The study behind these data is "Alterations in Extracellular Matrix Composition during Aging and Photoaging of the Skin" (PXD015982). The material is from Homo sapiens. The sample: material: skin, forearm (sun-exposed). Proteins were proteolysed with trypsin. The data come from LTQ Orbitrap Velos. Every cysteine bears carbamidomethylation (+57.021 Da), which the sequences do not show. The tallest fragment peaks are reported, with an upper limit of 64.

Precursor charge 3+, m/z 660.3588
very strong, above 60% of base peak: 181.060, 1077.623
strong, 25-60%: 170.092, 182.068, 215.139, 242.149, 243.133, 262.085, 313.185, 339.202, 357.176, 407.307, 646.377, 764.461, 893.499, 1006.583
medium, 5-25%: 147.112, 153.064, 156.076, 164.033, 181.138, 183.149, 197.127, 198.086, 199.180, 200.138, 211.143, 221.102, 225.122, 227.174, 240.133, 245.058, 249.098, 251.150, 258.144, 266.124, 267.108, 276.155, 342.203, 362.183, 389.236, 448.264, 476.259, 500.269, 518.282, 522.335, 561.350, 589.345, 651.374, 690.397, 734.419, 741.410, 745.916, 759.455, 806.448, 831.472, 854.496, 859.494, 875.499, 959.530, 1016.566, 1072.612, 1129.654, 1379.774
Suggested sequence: NM(ox)PLQHLLEQIKELEK - secure, 99%
Formula: C87H147N23O27S
Theoretical neutral mass: 1978.0557 Da
Error: -0.6 ppm
Intensity explained: 28%
Backbone bonds with an ion: 10 of 15
Protein: Desmoplakin (DSP, P15924)
Residues: 408-423
Species: Homo sapiens
Neutral mass: 1978.055 Da
Assignments:
y1: 147.112
b2-CH4SO: 198.086
b2-NH3: 245.058
y2-H2O: 258.144
b2: 262.085
y2: 276.155
int PLQ: 339.202
y3: 389.236
int PLQH: 476.259
y4-H2O: 500.269
y4: 518.282
int PLQHL: 589.345
y5: 646.377
y11^2+: 690.397
y12-NH3^2+: 745.916
y6: 759.455
y14^2+: 859.494
y8: 1016.566
y9: 1129.654
y11: 1379.774